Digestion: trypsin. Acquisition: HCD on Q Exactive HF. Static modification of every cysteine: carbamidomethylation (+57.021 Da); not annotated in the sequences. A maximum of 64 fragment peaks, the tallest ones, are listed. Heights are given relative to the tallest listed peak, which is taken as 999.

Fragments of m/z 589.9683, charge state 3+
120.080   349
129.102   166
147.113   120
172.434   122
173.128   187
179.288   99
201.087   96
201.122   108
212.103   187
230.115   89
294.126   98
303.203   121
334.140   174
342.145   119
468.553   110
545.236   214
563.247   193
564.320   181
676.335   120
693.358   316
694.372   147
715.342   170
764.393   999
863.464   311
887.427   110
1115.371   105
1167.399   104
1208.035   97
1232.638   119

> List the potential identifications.
QTFADIGATVAENFGVK
Match confidence: 99%

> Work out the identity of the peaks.
Imm-F 120.08
y1-H2O 129.10
y1 147.11
int(TV-CO) 173.13
int(AE) 201.09
int(TV) 201.12
b2-H2O 212.10
b2 230.12
y3 303.20
int(FAD) 334.14
b5-H2O 545.24
b5 563.25
y5 564.32
b6 676.34
y6 693.36
b7-H2O 715.34
y7 764.39
y8 863.46
b9-H2O 887.43

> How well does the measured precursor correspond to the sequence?
The deviation from the calculated m/z of 589.9686 is -0.5 ppm.

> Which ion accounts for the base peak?
mz=764.393; ion=y7; description=the last 7 residues (AENFGVK), charge 1+

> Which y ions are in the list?
y1, y3, y5, y6, y7 and y8.